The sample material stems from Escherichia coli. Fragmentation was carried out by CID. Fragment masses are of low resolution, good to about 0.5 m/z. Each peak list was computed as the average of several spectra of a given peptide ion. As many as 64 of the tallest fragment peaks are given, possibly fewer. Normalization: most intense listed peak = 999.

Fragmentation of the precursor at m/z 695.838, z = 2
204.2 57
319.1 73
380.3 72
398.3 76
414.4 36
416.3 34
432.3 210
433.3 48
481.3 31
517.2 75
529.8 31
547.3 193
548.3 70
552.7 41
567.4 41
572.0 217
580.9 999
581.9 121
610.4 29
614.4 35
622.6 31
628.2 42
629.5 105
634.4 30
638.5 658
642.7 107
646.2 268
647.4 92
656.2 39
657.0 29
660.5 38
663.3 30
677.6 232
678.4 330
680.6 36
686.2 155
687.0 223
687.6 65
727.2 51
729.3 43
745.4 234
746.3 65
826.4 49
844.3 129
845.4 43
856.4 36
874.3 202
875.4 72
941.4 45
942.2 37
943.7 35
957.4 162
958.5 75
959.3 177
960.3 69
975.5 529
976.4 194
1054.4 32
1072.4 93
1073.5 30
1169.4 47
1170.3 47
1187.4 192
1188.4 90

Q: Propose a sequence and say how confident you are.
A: DDGKTEVVDIDGK
Confidence in the match: 0.99
Alternatives: nothing close

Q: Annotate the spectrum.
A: y2+ (204.2), y3+ (319.1), y4+ (432.3), y4+ M+1 (433.3), b5+ (517.2), y5+ (547.3), y5+ M+1 (548.3), y11-H2O++ (572.0), y11++ (580.9), y12++ (638.5), b6+ or y6+ (646.2), precursor-H2O++ (687.0), y7+ or b7+ (745.4), b8-H2O+ (826.4), b8+ (844.3), b8+ M+1 (845.4), y8-H2O+ (856.4), y8+ (874.3), y8+ M+1 (875.4), b9-H2O+ (941.4), y9-H2O+ (957.4), b9+ (959.3), b9+ M+1 (960.3), y9+ (975.5), y9+ M+1 (976.4), b10-H2O+ (1054.4), b10+ (1072.4), b10+ M+1 (1073.5), b11-H2O+ (1169.4), b11+ (1187.4), b11+ M+1 (1188.4)

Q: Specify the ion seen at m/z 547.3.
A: Peak m/z 547.3 -> y5+: the last 5 residues (DIDGK), charge 1+.

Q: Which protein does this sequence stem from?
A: Flagellin (fliC, P04949), residues 364 to 376.